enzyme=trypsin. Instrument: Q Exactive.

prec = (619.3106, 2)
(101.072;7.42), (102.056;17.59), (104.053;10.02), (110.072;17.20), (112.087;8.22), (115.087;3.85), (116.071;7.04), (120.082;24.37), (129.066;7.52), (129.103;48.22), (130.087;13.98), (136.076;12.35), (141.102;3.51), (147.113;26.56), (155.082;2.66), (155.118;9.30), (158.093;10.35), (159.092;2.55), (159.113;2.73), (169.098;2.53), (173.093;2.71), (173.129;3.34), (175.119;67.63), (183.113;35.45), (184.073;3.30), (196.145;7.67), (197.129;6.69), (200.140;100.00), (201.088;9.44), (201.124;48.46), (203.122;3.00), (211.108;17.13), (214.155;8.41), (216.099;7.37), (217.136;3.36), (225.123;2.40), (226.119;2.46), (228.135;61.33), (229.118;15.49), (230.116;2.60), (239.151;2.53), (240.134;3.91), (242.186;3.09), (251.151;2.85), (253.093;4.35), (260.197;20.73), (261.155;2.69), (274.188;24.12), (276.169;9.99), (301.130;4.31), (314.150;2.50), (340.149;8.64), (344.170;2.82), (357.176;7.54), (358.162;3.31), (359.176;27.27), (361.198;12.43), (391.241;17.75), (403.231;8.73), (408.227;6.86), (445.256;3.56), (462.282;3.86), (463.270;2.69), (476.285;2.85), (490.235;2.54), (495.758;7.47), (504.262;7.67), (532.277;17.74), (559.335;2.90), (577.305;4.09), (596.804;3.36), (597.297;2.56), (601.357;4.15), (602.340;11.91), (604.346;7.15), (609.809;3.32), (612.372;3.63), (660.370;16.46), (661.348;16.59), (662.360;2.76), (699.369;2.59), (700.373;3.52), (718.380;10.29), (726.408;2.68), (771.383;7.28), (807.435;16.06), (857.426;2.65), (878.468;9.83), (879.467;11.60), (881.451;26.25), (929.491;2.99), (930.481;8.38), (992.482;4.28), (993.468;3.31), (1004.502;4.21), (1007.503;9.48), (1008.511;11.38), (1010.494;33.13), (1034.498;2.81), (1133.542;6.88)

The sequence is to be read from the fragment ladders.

The neutral mass of the precursor (m/z 619.3106, 2+) is 1236.607 Da.

Stepping through the y ions from the C-terminus, beginning from water plus a proton (19.018):
y1 175.119: +156.101 = R
y2 276.169: +101.050 = T
y4 476.285: +200.116 = a gap that fits L/I + S, or T + V (order open)
y5 604.346: +128.061 = Q
y6 718.380: +114.034 = N
y7 881.451: +163.071 = Y
y8 1010.494: +129.043 = E
End of the y ladder to MH+: 227.12 = a gap that fits A + R, or L/I + N, or Q + V (order open)

b ions in order from the N-terminus, measured from a proton (1.007):
b2 228.135: +227.128 = a gap that fits A + R, or L/I + N, or Q + V (order open)
b3 357.176: +129.041 = E

Partial sequence: <227.128>EYNQ<200.116>TR.

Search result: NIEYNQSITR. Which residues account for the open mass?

NI weighs 227.127, for the gap of 227.128.
SI weighs 200.116, for the gap of 200.116.
The peptide's calculated mass is 1236.610 Da.

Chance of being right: 0.99
Assignments: 101.072 = imm(Q), 102.056 = imm(E), 112.087 = imm(R-NH3), 136.076 = imm(Y), 158.093 = y1-NH3+, 175.119 = y1+, 200.140 = a2+, 211.108 = b2-NH3+, 228.135 = b2+, 276.169 = y2+, 340.149 = b3-NH3+, 357.176 = b3+, 476.285 = y4+, 604.346 = y5+, 700.373 = y6-H2O+, 718.380 = y6+, 881.451 = y7+, 992.482 = y8-H2O+, 993.468 = y8-NH3+, 1010.494 = y8+